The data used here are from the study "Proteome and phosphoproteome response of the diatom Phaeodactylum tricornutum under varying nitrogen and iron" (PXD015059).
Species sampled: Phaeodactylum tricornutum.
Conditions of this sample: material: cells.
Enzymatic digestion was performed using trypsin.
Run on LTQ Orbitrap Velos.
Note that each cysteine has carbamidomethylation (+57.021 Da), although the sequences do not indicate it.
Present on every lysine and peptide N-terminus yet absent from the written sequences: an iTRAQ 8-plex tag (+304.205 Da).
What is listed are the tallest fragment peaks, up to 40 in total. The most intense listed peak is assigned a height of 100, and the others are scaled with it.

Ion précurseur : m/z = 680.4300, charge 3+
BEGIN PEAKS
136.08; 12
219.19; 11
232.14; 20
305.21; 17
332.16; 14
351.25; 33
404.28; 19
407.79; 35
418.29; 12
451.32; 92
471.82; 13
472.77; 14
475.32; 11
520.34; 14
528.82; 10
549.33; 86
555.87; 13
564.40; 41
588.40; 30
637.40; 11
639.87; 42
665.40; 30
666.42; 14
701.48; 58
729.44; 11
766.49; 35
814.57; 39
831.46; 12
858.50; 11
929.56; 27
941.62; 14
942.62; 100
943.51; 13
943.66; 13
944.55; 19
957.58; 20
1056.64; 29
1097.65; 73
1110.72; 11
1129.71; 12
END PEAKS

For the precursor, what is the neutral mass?
2038.268 Da, obtained as 3 × (m/z − 1.00728).

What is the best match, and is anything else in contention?
GIILLQPAYTTLK (98%)

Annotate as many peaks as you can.
  451.32 y1 +K
  564.40 y2 +L
  766.49 y4 +TT
  929.56 y5 +Y
  1097.65 y7 +PA
  549.33 y7 2+
  475.32 b2 +GI
  588.40 b3 +I
  701.48 b4 +L
  814.57 b5 +L
  942.62 b6 +Q
  1110.72 b8 +PA
  332.16 internal-PAY
  136.08 imm Y
  305.21 intact tag

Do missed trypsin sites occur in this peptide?
None were missed.

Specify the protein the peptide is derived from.
CSD domain-containing protein (PHATRDRAFT_46078, B7FZZ4), residues 1018 to 1030.

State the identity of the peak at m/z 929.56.
m/z 929.56, ion y5, the last 5 residues (YTTLK), charge 1+.

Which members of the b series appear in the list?
b2, b3, b4, b5, b6 and b8.